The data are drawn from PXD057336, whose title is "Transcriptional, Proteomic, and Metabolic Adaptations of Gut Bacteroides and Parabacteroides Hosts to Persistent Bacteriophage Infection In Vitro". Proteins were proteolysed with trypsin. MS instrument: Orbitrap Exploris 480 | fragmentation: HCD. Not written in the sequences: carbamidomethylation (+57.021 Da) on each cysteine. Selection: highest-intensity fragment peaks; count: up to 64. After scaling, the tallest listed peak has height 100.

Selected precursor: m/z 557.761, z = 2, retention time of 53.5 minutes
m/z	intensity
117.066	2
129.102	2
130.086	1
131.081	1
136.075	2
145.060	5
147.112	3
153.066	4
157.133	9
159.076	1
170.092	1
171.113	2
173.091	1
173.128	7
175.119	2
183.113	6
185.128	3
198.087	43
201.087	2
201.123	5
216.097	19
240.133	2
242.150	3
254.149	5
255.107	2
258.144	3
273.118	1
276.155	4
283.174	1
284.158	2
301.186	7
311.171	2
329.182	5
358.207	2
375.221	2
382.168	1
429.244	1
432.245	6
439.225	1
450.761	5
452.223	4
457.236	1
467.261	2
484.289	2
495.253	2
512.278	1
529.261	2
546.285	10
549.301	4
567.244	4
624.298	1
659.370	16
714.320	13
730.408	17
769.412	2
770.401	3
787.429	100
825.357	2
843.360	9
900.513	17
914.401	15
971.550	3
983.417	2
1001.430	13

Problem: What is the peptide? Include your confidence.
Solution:
- LSAEFDNYR, 0.99

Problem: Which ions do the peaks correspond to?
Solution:
ion	m/z
imm. Y	136.075
a(2)	173.128
y(1)	175.119
b(2)-H2O	183.113
b(2)	201.123
b(3)-H2O	254.149
y(3)	452.223
y(4)	567.244
y(5)	714.320
y(6)-H2O	825.357
y(6)	843.360
y(7)	914.401
y(8)-H2O	983.417
y(8)	1001.430
Probably co-isolated: GSALGALNGVEK (2+), giving b(2) 145.060, y(1) 147.112, b(3) 216.097, y(2) 276.155, b(4) 329.182, y(3) 375.221, y(4) 432.245, y(5) 546.285, y(6) 659.370, y(7) 730.408, y(8) 787.429, y(9) 900.513, y(10) 971.550